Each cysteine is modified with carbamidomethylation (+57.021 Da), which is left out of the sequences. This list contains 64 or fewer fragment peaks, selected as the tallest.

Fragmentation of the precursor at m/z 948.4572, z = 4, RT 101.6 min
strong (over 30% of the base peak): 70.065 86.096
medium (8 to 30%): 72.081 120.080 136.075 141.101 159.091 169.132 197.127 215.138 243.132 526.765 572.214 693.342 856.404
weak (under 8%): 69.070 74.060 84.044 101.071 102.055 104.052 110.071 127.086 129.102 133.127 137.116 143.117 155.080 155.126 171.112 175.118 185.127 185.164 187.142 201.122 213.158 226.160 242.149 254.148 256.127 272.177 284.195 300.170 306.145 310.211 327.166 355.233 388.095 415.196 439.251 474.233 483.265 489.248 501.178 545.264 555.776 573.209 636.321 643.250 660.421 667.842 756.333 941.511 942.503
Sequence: IWDANGSRDFLDSLGFSTREEGDLGPVYGFQWR
Confidence: 90%
PTMs: none | Chemical formula: C171H244N46O53 | Bonds covered: 7 of 32 | Species: Homo sapiens | Neutral mass: 3789.800 Da | Stretches of unproven order: I1-W2, A4-G25, P26-V27, F30-W32
Peaks accounted for: 70.065 [immonium P]; 72.081 [immonium V]; 74.060 [immonium T]; 84.044 [immonium E-H2O]; 86.096 [immonium L/I]; 101.071 [immonium Q]; 102.055 [immonium E]; 120.080 [immonium F]; 127.086 [int GP-CO]; 136.075 [immonium Y]; 143.117 [int LG-CO]; 155.080 [int GP]; 159.091 [immonium W]; 169.132 [int PV-CO]; 171.112 [int LG]; 175.118 [y1]; 197.127 [int PV]; 201.122 [int SL]; 254.148 [int GPV]; 272.177 [a2]; 300.170 [b2]; 415.196 [b3]; 526.765 [y8 2+]; 636.321 [y4]; 693.342 [y5]; 856.404 [y6]

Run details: Sample organism: Homo sapiens. Conditions of this sample: strain: U2OS; material: cells; method: SILAC labelling, Q Exactive. Proteins were subjected to digestion with trypsin. Fragmentation type: HCD.